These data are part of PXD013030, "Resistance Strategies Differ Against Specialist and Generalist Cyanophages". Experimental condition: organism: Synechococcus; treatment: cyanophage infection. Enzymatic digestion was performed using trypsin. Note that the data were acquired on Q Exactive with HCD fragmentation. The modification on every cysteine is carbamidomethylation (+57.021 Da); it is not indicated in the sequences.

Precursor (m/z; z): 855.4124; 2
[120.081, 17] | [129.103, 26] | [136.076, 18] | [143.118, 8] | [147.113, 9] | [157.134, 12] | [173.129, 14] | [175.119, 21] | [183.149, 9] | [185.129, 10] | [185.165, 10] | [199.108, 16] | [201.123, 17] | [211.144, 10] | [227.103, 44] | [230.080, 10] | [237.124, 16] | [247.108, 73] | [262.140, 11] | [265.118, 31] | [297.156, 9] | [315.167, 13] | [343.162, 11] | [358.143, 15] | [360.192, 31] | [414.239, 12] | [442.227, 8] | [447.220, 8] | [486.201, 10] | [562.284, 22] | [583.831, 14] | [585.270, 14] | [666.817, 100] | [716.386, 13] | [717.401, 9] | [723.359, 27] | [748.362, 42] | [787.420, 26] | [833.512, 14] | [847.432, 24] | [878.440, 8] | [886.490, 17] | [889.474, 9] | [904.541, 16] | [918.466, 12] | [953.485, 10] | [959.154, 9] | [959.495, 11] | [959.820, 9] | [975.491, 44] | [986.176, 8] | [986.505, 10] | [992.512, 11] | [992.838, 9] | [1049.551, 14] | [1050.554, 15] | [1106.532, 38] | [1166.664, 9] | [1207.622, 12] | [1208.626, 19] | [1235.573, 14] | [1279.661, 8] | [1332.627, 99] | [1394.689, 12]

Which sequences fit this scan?
* YTLPEMGAVWSEQAK, confident

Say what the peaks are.
129.103 y(1)-18, 136.076 immonium Y, 147.113 y(1), 183.149 internal LP-28, 199.108 internal PE-28, 201.123 y(2)-17, 211.144 internal LP, 227.103 internal PE, 237.124 a(2), 247.108 b(2)-18, 265.118 b(2), 358.143 internal PEM, 360.192 b(3)-18, 486.201 internal PEMGA, 562.284 y(5), 585.270 internal PEMGAV, 666.817 y(12)^2, 723.359 y(13)^2, 748.362 y(6), 847.432 y(7), 918.466 y(8), 975.491 y(9), 1106.532 y(10), 1235.573 b(11), 1332.627 y(12)

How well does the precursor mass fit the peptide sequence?
Calc. m/z 855.4138, error -1.6 ppm.

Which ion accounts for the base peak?
m/z 666.817 is labelled y(12)^2, which refers to the last 12 residues (PEMGAVWSEQAK), charge 2+.

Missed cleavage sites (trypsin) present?
Count: 0.